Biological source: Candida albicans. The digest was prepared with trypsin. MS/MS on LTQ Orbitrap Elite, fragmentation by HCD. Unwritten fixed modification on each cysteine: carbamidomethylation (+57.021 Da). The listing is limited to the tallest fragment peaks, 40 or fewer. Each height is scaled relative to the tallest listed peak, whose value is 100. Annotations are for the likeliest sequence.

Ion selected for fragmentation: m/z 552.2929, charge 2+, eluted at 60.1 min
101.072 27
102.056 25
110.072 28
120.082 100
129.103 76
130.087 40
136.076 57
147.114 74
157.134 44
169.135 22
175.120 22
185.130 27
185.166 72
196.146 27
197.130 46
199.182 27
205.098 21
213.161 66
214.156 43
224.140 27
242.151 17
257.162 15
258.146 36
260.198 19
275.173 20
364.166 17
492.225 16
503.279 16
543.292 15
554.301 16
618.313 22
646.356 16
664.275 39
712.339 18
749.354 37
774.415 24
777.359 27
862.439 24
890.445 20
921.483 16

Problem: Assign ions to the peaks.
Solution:
101.07,a1
102.06,immonium E
129.10,y1-H2O
130.09,y1-NH3
147.11,y1
214.16,a2
224.14,b2-H2O
242.15,b2
257.16,y2-H2O
258.15,y2-NH3
275.17,y2
543.29,precursor-H2O++
618.31,y5
712.34,b6-H2O
749.35,y6
862.44,y7

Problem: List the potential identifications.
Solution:
  QLIMDEVQK (0.99)
Likely co-fragmented peptide: IVILGDGACGK [z=2] - b2 213.16, y3 364.17, y5 492.23, y7 664.28, y8 777.36, y9 890.45